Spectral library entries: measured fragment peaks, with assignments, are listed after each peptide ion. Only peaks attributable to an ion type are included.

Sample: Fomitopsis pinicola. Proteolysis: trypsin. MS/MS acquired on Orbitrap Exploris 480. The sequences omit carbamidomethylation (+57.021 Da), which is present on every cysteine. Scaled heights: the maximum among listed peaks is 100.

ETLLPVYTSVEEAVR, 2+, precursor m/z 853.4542
136.076	8	Y immonium
169.133	11	internal PV-CO
175.118	8	y1
197.129	11	internal PV
213.088	24	b2-H2O
231.098	14	b2
326.170	41	b3-H2O
344.183	18	b3
789.407	10	y7
890.474	7	y8
1053.526	25	y9
1249.639	100	y11
P(correct): 99%

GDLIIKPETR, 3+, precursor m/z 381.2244
145.061	12	a2
173.056	11	b2
175.119	18	y1
276.167	24	y2
286.139	9	b3
315.682	13	y5(2+)
375.223	8	prec-H2O(3+)
428.766	10	y7(2+)
502.261	100	y4
630.359	30	y5
743.446	14	y6
P(correct): 99%

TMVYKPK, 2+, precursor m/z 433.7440
129.102	100	y1-H2O
130.086	9	y1-NH3
136.076	11	Y immonium
147.113	18	y1
205.101	42	a2
226.155	10	y2-H2O
233.096	17	b2
244.166	37	y2
372.261	7	y3
535.326	10	y4
634.394	21	y5
P(correct): 99%

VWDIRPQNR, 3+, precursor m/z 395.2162
159.092	31	W immonium
175.119	35	y1
258.156	14	a2
392.233	100	y6(2+)
449.743	40	y7(2+)
486.272	50	a4
514.272	11	b4
542.783	43	y8(2+)
P(correct): 99%